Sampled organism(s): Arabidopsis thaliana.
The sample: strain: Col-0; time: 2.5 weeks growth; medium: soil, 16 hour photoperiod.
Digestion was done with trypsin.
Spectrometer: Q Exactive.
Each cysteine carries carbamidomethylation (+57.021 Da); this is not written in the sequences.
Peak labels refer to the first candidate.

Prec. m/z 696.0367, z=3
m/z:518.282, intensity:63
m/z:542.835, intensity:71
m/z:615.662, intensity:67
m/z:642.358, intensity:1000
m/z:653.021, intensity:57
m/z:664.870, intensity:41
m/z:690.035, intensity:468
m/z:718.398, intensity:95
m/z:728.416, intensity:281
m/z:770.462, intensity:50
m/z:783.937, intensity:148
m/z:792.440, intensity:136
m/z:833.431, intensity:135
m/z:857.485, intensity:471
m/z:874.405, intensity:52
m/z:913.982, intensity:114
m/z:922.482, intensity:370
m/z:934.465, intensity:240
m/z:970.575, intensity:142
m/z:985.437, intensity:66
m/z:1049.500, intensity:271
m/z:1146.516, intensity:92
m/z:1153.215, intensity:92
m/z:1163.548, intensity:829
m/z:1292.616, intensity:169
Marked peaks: 642.358: y5; 653.021: y16+++; 690.035: parent-H2O+++; 728.416: y12++; 770.462: y6; 783.937: y13-NH3++; 792.440: y13++; 857.485: y7; 913.982: y15-NH3++; 922.482: y15++; 970.575: y8; 985.437: b8-H2O
Top hit: EIEMQKEDLLSKPEQIR (0.90)
Molecular formula: C89H152N24O31S | Theoretical neutral mass: 2085.0776 Da | Error: +5.1 ppm | Cleavages seen: 8 of 16 | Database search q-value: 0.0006 | Precursor neutral mass: 2085.088 Da | Order not shown by the fragments: E3-M4, K6-L9, P13-R17